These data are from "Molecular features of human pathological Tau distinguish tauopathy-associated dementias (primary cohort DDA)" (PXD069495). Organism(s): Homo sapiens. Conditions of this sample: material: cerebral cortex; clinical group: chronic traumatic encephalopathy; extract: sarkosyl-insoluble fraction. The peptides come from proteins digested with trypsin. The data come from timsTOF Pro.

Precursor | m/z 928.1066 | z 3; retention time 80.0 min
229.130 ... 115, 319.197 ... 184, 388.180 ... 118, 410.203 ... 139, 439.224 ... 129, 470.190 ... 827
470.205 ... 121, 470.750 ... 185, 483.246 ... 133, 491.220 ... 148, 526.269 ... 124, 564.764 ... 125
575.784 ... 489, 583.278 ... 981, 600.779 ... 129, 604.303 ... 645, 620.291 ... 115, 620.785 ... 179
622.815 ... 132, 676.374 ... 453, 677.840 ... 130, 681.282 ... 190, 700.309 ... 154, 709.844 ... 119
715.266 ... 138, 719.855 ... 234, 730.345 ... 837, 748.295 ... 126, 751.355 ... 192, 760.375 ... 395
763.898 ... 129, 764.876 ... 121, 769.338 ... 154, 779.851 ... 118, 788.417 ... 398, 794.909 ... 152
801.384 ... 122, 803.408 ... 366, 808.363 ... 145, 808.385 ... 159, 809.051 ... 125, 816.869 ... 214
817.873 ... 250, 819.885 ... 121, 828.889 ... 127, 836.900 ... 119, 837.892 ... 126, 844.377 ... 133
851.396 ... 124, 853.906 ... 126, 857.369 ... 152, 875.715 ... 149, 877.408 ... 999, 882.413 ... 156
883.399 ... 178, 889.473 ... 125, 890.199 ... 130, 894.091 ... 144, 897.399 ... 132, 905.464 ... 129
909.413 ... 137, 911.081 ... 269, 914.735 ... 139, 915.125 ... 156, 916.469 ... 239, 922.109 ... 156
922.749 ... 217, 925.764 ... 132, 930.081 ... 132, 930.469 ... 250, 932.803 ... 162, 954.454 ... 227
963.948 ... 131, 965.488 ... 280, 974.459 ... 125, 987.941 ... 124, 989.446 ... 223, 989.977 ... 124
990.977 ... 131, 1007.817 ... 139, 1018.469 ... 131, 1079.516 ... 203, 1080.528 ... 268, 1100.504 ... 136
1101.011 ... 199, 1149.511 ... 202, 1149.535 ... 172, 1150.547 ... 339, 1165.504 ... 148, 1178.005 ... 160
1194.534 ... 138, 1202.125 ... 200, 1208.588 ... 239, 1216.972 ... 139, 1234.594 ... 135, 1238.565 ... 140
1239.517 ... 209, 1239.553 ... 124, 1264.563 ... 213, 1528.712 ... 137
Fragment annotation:
319.197 y3
470.190 y4
483.246 b10++
575.784 b12++
583.278 y5
604.303 b13++
676.374 b7
709.844 b15++
730.345 y6
751.355 b16-H2O++
760.375 b16++
779.851 y14-NH3++
808.363 y15-NH3++
808.385 b17-H2O++
816.869 y15++
836.900 b18-H2O++
877.408 y7
882.413 y26+++
909.413 y17++
922.109 prec-H2O+++
965.488 b10
1018.469 b21-NH3++
1079.516 b11
1080.528 b11 13C
1100.504 b22++
1101.011 b22++ 13C
1149.535 y10
1150.547 b12
Candidate: HTGPGILSMANAGPNTNGSQFFIC(triox)TAK, 60%
Measured neutral mass: 2781.298 Da